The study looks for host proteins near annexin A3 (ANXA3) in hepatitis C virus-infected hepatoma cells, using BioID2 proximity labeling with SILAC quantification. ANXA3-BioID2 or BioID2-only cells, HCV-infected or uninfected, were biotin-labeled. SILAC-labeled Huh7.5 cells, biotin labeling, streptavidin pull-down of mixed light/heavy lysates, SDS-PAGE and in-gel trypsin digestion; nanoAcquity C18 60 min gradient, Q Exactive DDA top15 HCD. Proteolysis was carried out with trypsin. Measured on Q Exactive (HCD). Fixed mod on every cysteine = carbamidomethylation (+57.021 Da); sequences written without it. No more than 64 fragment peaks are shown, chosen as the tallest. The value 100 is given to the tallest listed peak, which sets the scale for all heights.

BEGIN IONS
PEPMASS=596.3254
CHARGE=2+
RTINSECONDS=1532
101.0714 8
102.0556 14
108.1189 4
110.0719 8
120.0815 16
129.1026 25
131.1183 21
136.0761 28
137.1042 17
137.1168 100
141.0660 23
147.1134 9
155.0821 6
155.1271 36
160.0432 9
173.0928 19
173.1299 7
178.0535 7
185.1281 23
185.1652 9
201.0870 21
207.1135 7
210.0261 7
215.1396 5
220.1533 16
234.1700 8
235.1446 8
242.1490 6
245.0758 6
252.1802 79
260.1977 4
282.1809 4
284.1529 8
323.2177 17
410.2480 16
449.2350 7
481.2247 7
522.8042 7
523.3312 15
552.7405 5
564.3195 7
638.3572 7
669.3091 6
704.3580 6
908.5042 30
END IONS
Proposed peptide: M(+15.99)K(+8.01)GNVDISAPK(+8.01)
Certainty: 0.99
Alternatives: none
PTMs: oxidation on M1, a heavy SILAC label on K2 and a heavy SILAC label on K11 | Elemental formula: C37[13C]12H86N10[15N]4O17S | Precursor mass error: +5.2 ppm | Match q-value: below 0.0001 | Protein match: Neuroblast differentiation-associated protein AHNAK (AHNAK, Q09666) | Neutral mass: 1190.636 Da | Order taken from the database: G3-V5
Peak identities: 137.12 -> y1-H2O, 252.18 -> y2, 155.13 -> y1, 908.50 -> y9, 323.22 -> y3, 410.25 -> y4, 220.15 -> b2-CH4SO, 523.33 -> y5, 234.17 -> y2-H2O, 284.15 -> b2, 564.32 -> precursor-CH4SO++, 522.80 -> y10++, 638.36 -> y6, 669.31 -> b6